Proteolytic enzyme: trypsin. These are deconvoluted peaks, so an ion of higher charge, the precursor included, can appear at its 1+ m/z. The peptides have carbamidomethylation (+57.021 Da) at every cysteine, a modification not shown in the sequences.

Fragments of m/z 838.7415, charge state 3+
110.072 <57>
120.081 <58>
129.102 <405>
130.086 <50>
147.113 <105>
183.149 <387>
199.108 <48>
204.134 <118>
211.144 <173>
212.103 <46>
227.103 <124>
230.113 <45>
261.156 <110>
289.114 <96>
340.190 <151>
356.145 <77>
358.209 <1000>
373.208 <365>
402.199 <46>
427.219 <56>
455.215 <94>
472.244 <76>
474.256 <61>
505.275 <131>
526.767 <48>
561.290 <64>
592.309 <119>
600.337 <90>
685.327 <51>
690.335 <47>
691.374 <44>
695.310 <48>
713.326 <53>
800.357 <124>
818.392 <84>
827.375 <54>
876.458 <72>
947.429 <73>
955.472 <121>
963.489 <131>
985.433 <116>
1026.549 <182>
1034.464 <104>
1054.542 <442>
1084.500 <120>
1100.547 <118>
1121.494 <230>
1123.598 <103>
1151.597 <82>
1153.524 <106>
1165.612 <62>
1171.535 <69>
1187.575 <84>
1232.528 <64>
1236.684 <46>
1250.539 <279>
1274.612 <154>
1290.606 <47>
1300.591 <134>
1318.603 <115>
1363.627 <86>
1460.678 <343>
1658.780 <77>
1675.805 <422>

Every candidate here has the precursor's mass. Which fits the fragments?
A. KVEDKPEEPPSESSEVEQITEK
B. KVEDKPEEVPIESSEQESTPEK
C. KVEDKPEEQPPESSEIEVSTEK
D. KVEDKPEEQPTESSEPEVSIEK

The answer is B.

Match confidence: secure
Peak labels: {"b9": 1054.542, "y1-H2O": 129.102, "y3": 373.208, "y13": 1460.678, "y11": 1250.539, "y10": 1121.494, "a9": 1026.549, "b2-NH3": 211.144, "b3-NH3": 340.190, "b8": 955.472, "y1": 147.113, "y9": 1034.464, "a10": 1123.598, "b4-NH3": 455.215, "b5": 600.337, "y12": 1363.627, "y7": 818.392, "b10": 1151.597, "internal-PEE": 356.145, "b4": 472.244, "y8": 947.429, "y5": 561.290, "y11-H2O": 1232.528, "y4": 474.256, "internal-PIES": 427.219, "y1-NH3": 130.086, "y6": 690.335}